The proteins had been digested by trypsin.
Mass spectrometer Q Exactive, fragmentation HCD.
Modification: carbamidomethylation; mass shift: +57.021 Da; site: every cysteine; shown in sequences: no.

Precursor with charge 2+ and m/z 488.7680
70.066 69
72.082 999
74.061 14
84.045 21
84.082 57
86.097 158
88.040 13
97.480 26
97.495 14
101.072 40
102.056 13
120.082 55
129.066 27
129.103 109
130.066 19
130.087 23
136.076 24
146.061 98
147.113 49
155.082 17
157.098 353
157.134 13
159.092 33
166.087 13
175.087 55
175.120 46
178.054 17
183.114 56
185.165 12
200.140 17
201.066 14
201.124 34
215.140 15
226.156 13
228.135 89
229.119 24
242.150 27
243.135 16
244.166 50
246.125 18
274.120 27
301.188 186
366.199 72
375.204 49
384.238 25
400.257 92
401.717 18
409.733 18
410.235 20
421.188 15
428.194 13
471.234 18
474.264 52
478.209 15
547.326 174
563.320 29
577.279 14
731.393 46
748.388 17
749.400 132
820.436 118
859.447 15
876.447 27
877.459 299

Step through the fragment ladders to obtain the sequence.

The neutral mass of the precursor (m/z 488.7680, 2+) is 975.521 Da.

The y ions, taken from the C-terminus, build up from water plus a proton (19.018):
y1 147.113: +128.095 = K
y2 244.166: +97.053 = P
y3 301.188: +57.022 = G
y4 400.257: +99.069 = V
y5 563.320: +163.063 = Y
y6 749.400: +186.080 = W
y7 820.436: +71.036 = A
y8 877.459: +57.023 = G
What is left from the last y ion to MH+: 99.07 = V

b series (read from the N-terminus; start 1.007, a proton):
b(n) 157.098: +156.091 = a gap that may be R, or G + V (this step gives no order)
b(n) 228.135: +71.037 = A
b(n) 577.279: +349.144 = a gap that may be W + Y (this step gives no order)

It matches VGAWYVGPK, which is 975.518 Da by calculation.

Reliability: 0.99
Matched peaks:
ion	m/z
imm P	70.07
imm V	72.08
imm K-NH3	84.08
int(GA-CO)	101.07
int(GA)	129.07
a2	129.10
y1-NH3	130.09
imm Y	136.08
y1	147.11
int(GP)	155.08
b2	157.10
imm W	159.09
a3	200.14
y2-H2O	226.16
b3	228.14
y2	244.17
y3	301.19
y6++	375.20
y4	400.26
int(AWY)	421.19
int(GAWY)	478.21
y5	563.32
b5	577.28
y6	749.40
y7	820.44
y8	877.46